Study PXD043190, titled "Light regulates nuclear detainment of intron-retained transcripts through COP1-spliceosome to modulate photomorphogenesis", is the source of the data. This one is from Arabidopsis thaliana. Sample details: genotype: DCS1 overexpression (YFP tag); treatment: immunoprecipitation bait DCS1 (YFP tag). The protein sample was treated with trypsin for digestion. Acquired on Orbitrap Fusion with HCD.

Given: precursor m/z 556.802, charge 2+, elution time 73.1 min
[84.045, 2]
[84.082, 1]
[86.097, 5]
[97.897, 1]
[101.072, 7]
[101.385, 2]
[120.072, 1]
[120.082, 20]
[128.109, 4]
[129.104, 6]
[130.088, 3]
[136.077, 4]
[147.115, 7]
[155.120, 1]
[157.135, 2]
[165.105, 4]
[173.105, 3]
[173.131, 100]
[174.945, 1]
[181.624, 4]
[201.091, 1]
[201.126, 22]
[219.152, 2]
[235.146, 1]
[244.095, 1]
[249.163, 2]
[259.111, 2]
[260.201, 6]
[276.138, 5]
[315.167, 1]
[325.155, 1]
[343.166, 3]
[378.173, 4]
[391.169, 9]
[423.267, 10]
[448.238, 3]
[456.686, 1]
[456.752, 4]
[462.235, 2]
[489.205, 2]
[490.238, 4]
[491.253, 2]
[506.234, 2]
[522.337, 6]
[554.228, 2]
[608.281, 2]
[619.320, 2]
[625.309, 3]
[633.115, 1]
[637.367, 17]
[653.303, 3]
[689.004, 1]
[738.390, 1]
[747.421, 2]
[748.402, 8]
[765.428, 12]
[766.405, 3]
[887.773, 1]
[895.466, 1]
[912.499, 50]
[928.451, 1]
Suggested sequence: TVFQDVYLK [0.99]
PTMs: none
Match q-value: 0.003
Peptide ends: one end was not made by the enzyme
Annotated peaks:
y(1) 147.115
y(2) 260.201
y(3) 423.267
y(4) 522.337
y(5) 637.367
y(6) 765.428
y(7) 912.499
y(7)²⁺ 456.752
b(2) 201.126
y(1)-H2O 129.104
y(1)-NH3 130.088
y(6)-H2O 747.421
y(6)-NH3 748.402
y(7)-NH3 895.466
y(7)-NH3²⁺ 448.238
a(2) 173.131
QD internal 244.095
FQ internal 276.138
QDV internal 343.166
DVY internal 378.173
FQD internal 391.169
VFQD internal 490.238
QDVY internal 506.234
immonium Q-NH3 84.045
immonium K-NH3 84.082
immonium L/I 86.097
immonium Q 101.072
immonium F 120.082
immonium Y 136.077